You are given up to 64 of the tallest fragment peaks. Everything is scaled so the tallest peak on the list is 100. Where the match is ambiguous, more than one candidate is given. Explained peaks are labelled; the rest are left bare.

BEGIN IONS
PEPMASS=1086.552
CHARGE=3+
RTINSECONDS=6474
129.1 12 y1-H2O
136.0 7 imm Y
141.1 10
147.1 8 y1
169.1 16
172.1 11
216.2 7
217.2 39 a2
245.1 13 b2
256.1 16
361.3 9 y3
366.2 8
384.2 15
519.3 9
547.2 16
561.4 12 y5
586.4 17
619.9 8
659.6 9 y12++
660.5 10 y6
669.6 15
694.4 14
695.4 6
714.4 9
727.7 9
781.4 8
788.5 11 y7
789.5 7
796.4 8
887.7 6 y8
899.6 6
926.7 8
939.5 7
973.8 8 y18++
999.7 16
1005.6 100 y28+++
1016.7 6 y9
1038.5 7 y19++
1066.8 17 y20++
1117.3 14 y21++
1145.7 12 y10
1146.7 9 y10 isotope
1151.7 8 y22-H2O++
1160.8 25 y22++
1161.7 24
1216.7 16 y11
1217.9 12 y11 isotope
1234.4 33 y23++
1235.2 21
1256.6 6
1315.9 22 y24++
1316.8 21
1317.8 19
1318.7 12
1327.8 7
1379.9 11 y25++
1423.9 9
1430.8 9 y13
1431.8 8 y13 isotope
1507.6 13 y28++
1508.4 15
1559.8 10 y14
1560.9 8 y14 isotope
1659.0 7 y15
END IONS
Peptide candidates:
- MIPASQYFSTGETSVVELTAEEVKVAETIK - 99%
Mods: none; Molecular formula: C144H233N33O50S; Intensity explained: 56%; Cleavages seen: 22 of 29; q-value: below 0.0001; Protein match: Mitochondrial 10-formyltetrahydrofolate dehydrogenase (ALDH1L2, Q3SY69); Residues: 320-349; Species: Homo sapiens; Observed mass: 3256.634 Da; Order not fixed by the main ion series: M1-I2, P3-S5, T13-V15, A26-E27, T28-I29

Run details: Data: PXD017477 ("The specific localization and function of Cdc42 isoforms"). Source organism: Homo sapiens. Experimental condition: strain: HEK; material: cell lysate; extract: GFP-Trap immunoprecipitation, on-bead trypsin/LysC digest; time: 2 days after transfection. Digested with trypsin. Spectra were acquired by HCD fragmentation; the instrument was Orbitrap Fusion. Fragments were measured at unit resolution, so match them within 0.5 m/z.